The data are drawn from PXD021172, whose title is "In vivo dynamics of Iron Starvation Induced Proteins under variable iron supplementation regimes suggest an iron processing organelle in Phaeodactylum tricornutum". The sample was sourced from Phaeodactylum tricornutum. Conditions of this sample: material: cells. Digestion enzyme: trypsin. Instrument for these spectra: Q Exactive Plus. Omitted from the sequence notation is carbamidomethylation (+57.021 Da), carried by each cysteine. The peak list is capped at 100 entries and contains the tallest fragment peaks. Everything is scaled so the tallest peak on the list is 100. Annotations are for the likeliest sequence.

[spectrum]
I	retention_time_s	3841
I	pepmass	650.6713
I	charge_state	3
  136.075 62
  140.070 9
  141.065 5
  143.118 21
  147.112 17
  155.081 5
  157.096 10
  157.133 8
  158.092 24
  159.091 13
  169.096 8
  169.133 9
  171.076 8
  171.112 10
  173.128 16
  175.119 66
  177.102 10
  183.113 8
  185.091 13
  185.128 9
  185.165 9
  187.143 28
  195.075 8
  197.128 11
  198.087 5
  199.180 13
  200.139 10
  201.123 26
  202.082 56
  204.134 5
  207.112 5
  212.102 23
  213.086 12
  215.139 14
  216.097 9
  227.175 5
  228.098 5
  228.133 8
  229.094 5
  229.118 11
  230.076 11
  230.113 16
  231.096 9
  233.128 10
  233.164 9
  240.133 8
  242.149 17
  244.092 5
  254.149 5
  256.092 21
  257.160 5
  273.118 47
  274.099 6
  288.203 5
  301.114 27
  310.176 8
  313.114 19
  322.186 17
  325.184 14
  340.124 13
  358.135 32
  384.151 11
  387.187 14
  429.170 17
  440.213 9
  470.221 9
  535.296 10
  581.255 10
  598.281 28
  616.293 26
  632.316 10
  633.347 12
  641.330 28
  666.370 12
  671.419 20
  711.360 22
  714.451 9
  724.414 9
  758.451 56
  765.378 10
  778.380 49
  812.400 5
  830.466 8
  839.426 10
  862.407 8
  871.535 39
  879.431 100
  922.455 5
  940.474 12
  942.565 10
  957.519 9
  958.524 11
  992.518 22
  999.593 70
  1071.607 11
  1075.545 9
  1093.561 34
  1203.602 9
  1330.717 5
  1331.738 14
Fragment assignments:
ion	m/z
y1	175.12
y2	322.19
y4	535.30
y6	778.38
y7	879.43
y7²⁺	440.21
y8	992.52
y9	1093.56
b2	230.11
b6	616.29
y1-NH3	158.09
y5-NH3	632.32
y7-NH3	862.41
y9-H2O	1075.55
y10-H2O	1203.60
b2-H2O	212.10
b2-NH3	213.09
b3-H2O	325.18
b6-H2O	598.28
b7-H2O	711.36
b8-H2O	839.43
b9-H2O	940.47
int(ENN-H2O)	340.12
int(ENN)	358.14
int(IGTD)	387.19
Suggested sequence: QTIGTDLQTLTENNVFR
Match confidence: very strong
Modifications: none; Theoretical neutral mass: 1948.9854 Da; Error: +3.4 ppm; Intensity explained: 36%; Protein match: ABC1 atypical kinase-like domain-containing protein (PHATRDRAFT_bd474, B7S438); Protein's organism: Phaeodactylum tricornutum; Residues the ladder does not order: Q1-T2, I3-D6, L7-Q8, E12-N13, N14-V15